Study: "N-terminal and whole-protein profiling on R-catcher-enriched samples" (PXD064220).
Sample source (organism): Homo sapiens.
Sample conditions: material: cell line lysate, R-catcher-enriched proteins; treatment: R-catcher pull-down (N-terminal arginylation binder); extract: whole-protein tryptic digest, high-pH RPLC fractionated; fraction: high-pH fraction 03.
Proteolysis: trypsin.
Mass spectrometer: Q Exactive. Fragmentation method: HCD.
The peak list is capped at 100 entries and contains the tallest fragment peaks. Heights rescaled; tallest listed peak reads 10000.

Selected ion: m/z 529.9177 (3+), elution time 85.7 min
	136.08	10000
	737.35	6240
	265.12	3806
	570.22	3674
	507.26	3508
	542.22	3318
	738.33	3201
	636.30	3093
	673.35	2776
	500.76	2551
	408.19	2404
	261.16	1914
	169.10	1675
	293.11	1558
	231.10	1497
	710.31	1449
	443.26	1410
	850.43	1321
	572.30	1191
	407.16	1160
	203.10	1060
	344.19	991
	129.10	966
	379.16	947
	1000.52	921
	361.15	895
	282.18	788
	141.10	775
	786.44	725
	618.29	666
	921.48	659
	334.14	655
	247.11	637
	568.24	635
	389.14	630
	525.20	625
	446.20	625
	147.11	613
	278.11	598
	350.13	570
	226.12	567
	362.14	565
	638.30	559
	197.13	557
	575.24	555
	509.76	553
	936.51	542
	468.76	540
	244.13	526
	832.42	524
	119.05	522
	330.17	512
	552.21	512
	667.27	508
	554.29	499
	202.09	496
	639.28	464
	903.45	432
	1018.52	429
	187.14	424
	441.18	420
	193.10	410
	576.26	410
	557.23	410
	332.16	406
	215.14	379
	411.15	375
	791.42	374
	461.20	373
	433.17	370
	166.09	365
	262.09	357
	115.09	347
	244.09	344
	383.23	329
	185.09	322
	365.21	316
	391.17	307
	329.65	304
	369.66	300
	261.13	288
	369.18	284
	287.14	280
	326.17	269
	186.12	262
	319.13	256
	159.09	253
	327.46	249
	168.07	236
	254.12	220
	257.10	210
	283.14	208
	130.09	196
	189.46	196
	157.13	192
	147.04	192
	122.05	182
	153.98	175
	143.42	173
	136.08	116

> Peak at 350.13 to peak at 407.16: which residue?
The gap equals 57.03 and corresponds to glycine (G), which has a residue mass of 57.02.

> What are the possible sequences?
YEGGYPALTEVM(ox)NK - secure

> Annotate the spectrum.
immonium Y (136.08); y6+ (737.35); a2+ (265.12); b5+ (570.22); y4+ (507.26); a5+ (542.22); y5+ (636.30); y6-CH4SO+ (673.35); y9-H2O++ (500.76); y3+ (408.19); y2+ (261.16); PA internal (169.10); b2+ (293.11); TE internal (231.10); y4-CH4SO+ (443.26); y7+ (850.43); y5-CH4SO+ (572.30); b4+ (407.16); TE-CO internal (203.10); y3-CH4SO+ (344.19); y1-H2O+ (129.10); a4+ (379.16); y9-H2O+ (1000.52); PAL internal (282.18); PA-CO internal (141.10); y7-CH4SO+ (786.44); y5-H2O+ (618.29); y8+ (921.48); VM(ox) internal (247.11); b4-H2O+ (389.14); y1+ (147.11); GGY internal (278.11); b3+ (350.13); LT-H2O internal (197.13); y9++ (509.76); y2-NH3+ (244.13); y7-H2O+ (832.42); TEV internal (330.17); b5-H2O+ (552.21); b6+ (667.27); a6+ (639.28); y9+ (1018.52); LT-CO internal (187.14); YPA internal (332.16); LT internal (215.14); M(ox)N internal (262.09); EGG internal (244.09); PALT internal (383.23); y3-NH3+ (391.17); y6++ (369.18); y1-NH3+ (130.09)

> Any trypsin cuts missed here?
None were missed.

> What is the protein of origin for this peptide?
Protein NipSnap homolog 2 (NIPSNAP2, O75323), residues 130 to 143.

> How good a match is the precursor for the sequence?
From the calculated m/z, 529.9168, an error of +1.6 ppm follows.